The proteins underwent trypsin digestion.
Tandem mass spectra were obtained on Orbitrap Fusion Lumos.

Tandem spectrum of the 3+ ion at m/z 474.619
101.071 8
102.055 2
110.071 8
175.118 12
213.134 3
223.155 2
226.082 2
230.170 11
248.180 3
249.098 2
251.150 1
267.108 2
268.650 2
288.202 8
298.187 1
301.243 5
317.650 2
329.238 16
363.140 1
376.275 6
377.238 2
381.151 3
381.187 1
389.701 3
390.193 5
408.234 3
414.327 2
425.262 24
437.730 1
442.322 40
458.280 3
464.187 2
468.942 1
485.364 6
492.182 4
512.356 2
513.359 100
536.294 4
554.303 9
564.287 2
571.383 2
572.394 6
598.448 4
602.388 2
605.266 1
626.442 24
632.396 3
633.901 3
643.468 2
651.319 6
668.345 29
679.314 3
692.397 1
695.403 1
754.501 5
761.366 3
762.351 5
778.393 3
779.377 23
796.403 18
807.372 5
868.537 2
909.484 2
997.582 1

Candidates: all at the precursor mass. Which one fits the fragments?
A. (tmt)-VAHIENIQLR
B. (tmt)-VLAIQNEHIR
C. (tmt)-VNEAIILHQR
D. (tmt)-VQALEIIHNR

Select B ((tmt)-VLAIQNEHIR).

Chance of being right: 0.99
Fragment annotation: {"101.07": "immonium Q", "102.06": "immonium E", "110.07": "immonium H", "175.12": "y1", "213.13": "y3 2+", "223.16": "int(HI-CO)", "230.17": "intact tag", "249.10": "int(EH-H2O)", "251.15": "int(HI)", "267.11": "int(EH)", "268.65": "y4-H2O 2+", "288.20": "y2", "301.24": "a1", "329.24": "b1", "363.14": "int(NEH-H2O)", "381.15": "int(NEH)", "389.70": "y6-H2O 2+", "390.19": "y6-NH3 2+", "408.23": "y3-NH3", "414.33": "a2", "425.26": "y3", "442.32": "b2", "468.94": "precursor-NH3 3+", "485.36": "a3", "513.36": "b3", "536.29": "y4-H2O", "554.30": "y4", "598.45": "a4", "626.44": "b4", "651.32": "y5-NH3", "668.35": "y5", "754.50": "b5", "778.39": "y6-H2O", "779.38": "y6-NH3", "796.40": "y6", "868.54": "b6", "909.48": "y7", "997.58": "b7"}